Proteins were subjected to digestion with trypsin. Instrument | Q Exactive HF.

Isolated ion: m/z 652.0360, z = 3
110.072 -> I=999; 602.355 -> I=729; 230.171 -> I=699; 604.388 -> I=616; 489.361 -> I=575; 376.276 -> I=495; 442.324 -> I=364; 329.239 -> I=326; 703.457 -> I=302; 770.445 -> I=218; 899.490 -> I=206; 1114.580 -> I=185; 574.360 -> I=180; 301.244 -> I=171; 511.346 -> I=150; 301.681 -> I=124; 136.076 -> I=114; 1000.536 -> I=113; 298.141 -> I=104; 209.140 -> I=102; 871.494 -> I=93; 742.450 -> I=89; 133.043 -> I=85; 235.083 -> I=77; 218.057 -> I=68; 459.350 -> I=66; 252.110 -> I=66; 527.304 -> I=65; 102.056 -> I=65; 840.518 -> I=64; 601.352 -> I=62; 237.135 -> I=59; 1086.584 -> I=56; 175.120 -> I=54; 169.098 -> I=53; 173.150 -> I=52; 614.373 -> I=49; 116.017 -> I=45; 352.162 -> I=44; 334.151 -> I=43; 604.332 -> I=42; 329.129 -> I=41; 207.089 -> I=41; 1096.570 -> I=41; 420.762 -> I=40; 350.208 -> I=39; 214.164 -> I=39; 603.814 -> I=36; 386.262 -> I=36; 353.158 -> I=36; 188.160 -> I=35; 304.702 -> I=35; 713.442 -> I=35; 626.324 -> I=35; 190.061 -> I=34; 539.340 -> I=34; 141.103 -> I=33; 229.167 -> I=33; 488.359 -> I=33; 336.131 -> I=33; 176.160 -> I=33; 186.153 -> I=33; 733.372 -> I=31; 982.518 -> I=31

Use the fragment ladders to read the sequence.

Precursor record: m/z 652.0360 | charge 3+ | neutral mass 1953.086 Da.

y ions read from the C-terminal end; the starting point is water plus a proton (19.018):
y1 376.276: +357.258 = K(+229.16)
y2 489.361: +113.085 = L/I
y3 604.388: +115.027 = D
y4 703.457: +99.069 = V
y5 840.518: +137.061 = H
Gap between the last y ion and the whole peptide (MH+): 1113.58 = residues not identified by this step

We read the b series from the N-terminus, starting from a proton (1.007):
b1 329.239: +328.232 = V with the terminal +229.16
b2 442.324: +113.085 = L/I
b3 602.355: +160.031 = C(+57.02)
b5 770.445: +168.090 = a gap that fits A + P (order open)
b6 899.490: +129.045 = E
b7 1000.536: +101.046 = T
b8 1114.580: +114.044 = N

Result: (+229.16)-VLC(+57.02)(168.090 Da)ETNHVDLK(+229.16), incomplete where a mass is shown. I and L are not distinguished.

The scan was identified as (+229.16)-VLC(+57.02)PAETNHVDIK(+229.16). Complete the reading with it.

The gap of 168.090 is PA, calculated 168.090.
Its calculated mass is 1953.076 Da, and the precursor gives 1953.086.

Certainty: confident
Interpreted peaks:
y_1	376.276
y_2	489.361
y_3	604.388
y_4	703.457
y_5	840.518
y_5 2+	420.762
b_1	329.239
b_2	442.324
b_3	602.355
b_5	770.445
b_6	899.490
b_7	1000.536
b_8	1114.580
b_9 2+	626.324
b_11 2+	733.372
b_7-H2O	982.518
b_8-H2O	1096.570
a_1	301.244
a_3	574.360
a_5	742.450
a_6	871.494
a_8	1086.584
PA-CO internal	141.103
PA internal	169.098
HV-CO internal	209.140
HV internal	237.135
NH internal	252.110
PAE internal	298.141
C(+57.02)PA internal	329.129
HVD internal	352.162
TNH internal	353.158
Imm-E	102.056
Imm-H	110.072
Imm-C(cam)	133.043
cleaved tag	230.171